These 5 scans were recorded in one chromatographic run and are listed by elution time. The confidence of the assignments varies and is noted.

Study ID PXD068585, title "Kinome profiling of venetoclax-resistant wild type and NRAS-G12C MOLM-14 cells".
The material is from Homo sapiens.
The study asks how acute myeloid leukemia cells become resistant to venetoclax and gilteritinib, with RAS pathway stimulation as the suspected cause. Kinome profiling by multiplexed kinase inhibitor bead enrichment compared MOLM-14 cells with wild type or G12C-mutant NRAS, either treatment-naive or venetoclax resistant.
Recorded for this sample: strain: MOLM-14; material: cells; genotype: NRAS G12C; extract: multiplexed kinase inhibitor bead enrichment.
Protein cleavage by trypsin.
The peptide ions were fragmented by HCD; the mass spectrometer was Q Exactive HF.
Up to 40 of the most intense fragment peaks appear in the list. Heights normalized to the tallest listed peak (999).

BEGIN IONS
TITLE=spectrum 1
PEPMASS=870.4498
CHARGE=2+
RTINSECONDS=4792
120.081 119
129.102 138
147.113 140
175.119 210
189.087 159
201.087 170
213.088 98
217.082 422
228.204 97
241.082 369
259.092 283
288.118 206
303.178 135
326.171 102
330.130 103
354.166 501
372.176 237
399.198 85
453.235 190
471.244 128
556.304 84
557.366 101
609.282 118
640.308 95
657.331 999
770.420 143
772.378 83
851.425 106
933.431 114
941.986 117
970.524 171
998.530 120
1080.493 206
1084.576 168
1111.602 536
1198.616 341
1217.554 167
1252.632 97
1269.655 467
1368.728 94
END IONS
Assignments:
175.119	y1
241.082	b2-H2O
259.092	b2
303.178	y2
354.166	b3-H2O
372.176	b3
399.198	VANN internal
453.235	b4-H2O
471.244	b4
640.308	y6-NH3
657.331	y6
770.420	y7
851.425	b8-H2O
970.524	y9
1084.576	y10
1198.616	y11
1252.632	y12-NH3
1269.655	y12
1368.728	y13
Rank 1: (ac)-SELVANNVTLPAGEQR
Probability: 0.80
Other contenders: none in contention
Measured neutral mass: 1738.885 Da

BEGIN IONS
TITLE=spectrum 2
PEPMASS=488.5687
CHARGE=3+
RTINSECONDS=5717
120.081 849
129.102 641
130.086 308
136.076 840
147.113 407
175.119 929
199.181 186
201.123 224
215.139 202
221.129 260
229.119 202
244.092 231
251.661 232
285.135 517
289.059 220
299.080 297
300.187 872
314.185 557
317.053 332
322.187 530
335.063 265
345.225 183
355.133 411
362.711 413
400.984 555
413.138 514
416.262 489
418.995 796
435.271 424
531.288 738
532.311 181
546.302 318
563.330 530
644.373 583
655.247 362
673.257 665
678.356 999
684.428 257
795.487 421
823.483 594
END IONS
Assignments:
120.081	Imm-F
175.119	y1
285.135	b2
322.187	y2
435.271	y3
546.302	y4-NH3
563.330	y4
655.247	b6-H2O
673.257	b6
678.356	y5
Rank 1: FHGDSEIDQLFR
Probability: 0.99
Other contenders: none in contention
Source protein: Cyclin-dependent kinase 1 (CDK1, P06493)
Species: Homo sapiens
Measured neutral mass: 1462.684 Da

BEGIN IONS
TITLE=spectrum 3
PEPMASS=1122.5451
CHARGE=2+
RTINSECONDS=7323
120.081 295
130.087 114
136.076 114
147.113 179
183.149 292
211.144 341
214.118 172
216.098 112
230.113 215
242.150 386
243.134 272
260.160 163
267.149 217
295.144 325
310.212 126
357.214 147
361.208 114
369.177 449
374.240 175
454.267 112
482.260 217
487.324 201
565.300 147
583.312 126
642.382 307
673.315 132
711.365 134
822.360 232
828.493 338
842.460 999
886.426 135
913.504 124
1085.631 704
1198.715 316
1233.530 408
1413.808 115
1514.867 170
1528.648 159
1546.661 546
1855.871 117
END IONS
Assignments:
214.118	b2
242.150	y2-H2O
243.134	y2-NH3
260.160	y2
361.208	y3
369.177	PGVD internal
482.260	PGVDL internal
583.312	PGVDLT internal
673.315	b7
842.460	y8
886.426	b9
913.504	y9
Rank 1: NVSTGDVNVEMNAAPGVDLTQL
Probability: 0.90
Other contenders: none in contention
Source protein: Keratin, type I cytoskeletal 10 (KRT10, P13645)
Species: Homo sapiens
Measured neutral mass: 2243.076 Da

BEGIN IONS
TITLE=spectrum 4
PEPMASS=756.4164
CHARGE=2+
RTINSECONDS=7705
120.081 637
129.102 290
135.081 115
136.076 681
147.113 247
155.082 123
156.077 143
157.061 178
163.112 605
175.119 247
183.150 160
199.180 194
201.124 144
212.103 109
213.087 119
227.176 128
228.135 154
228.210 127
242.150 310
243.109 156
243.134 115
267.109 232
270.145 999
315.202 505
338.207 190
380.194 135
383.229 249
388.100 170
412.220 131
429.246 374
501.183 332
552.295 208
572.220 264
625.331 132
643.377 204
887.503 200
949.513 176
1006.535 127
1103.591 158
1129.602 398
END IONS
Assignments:
129.102	y1-H2O
147.113	y1
157.061	b1
199.180	LI-CO internal
201.124	y2-NH3
212.103	NP internal
227.176	LI internal
228.135	IN internal
242.150	a2
243.109	NQ internal
270.145	b2
315.202	y3
383.229	b3
412.220	y4-NH3
429.246	y4
625.331	b5
643.377	y6
887.503	y8
1129.602	y10
Rank 1: (ac)-NLINQMLTINPAK
Probability: 0.90
Other contenders: none in contention
Measured neutral mass: 1510.818 Da

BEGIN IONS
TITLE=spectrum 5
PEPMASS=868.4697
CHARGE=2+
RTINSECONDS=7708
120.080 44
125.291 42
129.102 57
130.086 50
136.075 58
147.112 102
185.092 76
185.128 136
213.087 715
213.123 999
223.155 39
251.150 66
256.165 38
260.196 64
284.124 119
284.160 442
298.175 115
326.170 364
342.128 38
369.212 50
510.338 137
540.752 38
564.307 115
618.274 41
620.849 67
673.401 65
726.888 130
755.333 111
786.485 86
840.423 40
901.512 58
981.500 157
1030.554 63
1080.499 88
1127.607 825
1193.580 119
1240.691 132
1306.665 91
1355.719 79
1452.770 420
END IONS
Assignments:
129.102	y1-H2O
130.086	y1-NH3
136.075	Imm-Y
147.112	y1
185.092	PD-CO internal
185.128	a2
213.087	PD internal
213.123	b2
223.155	HL-CO internal
251.150	HL internal
256.165	a3
260.196	y2
284.124	APD internal
284.160	b3
326.170	PDL internal
342.128	PED internal
510.338	y4
564.307	y9 2+
618.274	PEDLY internal
620.849	y10 2+
673.401	y5
726.888	y12 2+
755.333	PEDLYH internal
786.485	y6
901.512	y7
1030.554	y8
1127.607	y9
1240.691	y10
1355.719	y11
1452.770	y12
Rank 1: (ac)-GLAPDLPEDLYHLIK
Probability: 0.85
Other contenders: none in contention
Source protein: Small ribosomal subunit protein uS15 (RPS13, P62277)
Species: Homo sapiens
Measured neutral mass: 1734.925 Da